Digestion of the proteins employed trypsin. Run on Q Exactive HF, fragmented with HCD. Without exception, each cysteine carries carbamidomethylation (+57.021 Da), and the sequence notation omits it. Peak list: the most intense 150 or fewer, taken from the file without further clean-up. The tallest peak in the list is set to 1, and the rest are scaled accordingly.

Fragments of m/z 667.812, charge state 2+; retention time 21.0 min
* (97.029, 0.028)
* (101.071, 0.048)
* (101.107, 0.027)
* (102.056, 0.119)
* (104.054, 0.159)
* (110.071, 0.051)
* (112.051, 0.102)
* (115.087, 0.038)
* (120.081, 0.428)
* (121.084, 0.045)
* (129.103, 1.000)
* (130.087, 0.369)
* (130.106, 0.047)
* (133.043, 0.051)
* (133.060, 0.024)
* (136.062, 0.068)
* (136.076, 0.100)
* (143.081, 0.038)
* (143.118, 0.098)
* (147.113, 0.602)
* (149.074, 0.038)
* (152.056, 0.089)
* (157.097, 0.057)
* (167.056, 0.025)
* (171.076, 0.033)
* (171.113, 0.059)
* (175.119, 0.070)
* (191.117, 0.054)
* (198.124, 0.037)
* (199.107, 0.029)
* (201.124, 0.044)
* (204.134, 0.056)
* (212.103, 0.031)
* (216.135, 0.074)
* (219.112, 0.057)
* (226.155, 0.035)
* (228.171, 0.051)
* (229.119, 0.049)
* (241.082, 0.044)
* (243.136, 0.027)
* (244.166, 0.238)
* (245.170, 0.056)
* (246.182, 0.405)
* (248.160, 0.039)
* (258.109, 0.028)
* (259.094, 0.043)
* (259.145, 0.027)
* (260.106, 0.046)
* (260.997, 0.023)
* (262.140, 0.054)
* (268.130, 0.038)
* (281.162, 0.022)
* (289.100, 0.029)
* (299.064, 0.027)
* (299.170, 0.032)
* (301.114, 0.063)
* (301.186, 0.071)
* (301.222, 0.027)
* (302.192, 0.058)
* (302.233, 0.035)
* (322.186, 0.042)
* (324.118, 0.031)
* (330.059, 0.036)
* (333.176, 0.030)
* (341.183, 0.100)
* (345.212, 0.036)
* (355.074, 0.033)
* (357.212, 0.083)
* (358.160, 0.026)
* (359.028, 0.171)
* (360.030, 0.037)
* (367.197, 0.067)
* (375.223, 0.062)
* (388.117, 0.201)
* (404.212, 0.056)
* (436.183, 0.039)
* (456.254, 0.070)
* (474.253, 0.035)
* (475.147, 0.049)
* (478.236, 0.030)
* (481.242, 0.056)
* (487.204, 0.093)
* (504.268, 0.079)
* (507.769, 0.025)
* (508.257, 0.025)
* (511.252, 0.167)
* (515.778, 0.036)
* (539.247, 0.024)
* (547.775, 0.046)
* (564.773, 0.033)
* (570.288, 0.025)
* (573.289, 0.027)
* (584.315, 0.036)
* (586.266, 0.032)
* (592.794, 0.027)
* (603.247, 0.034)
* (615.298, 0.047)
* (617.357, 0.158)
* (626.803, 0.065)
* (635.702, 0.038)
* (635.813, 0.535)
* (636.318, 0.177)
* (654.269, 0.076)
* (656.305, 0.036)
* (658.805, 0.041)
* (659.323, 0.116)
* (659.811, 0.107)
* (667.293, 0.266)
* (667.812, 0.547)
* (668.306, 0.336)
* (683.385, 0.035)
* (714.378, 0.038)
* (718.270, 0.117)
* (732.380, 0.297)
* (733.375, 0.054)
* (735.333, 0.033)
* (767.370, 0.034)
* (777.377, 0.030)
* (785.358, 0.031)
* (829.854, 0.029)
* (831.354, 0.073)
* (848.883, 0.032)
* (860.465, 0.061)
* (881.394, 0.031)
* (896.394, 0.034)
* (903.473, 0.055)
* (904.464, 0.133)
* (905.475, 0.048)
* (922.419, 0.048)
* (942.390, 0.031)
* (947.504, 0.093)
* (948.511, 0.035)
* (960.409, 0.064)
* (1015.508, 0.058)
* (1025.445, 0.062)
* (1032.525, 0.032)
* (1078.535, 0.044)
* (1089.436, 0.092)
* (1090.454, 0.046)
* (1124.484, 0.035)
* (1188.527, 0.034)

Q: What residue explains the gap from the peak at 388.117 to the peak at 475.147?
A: Gap of 87.030 observed, consistent with residue mass 87.032 for serine (S).

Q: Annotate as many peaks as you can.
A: 101.071 -> imm(Q) | 101.107 -> imm(K) | 102.056 -> imm(E) | 104.054 -> imm(M) | 129.103 -> y1-H2O | 130.087 -> y1-NH3 | 130.106 -> y1-H2O M+1 | 147.113 -> y1 | 228.171 -> y2-H2O | 241.082 -> b2 | 246.182 -> y2 | 324.118 -> b3-CH4SO | 357.212 -> y3-H2O | 358.160 -> DLE internal | 375.223 -> y3 | 388.117 -> b3 | 474.253 -> y8++ | 475.147 -> b4 | 487.204 -> DLEE internal | 504.268 -> y4 | 515.778 -> y9-CH4SO++ | 539.247 -> b5-CH4SO | 547.775 -> y9++ | 603.247 -> b5 | 617.357 -> y5 | 635.813 -> p-CH4SO++ | 636.318 -> p-CH4SO++ M+1 | 658.805 -> p-H2O++ | 667.812 -> p++ | 714.378 -> y6-H2O | 718.270 -> b6 | 732.380 -> y6 | 831.354 -> b7 | 860.465 -> y7 | 942.390 -> b8-H2O | 947.504 -> y8 | 948.511 -> y8 M+1 | 960.409 -> b8 | 1025.445 -> b9-CH4SO | 1089.436 -> b9 | 1188.527 -> b10

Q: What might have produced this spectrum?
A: (pyro)-QEM(ox)SKDLEEVK 99%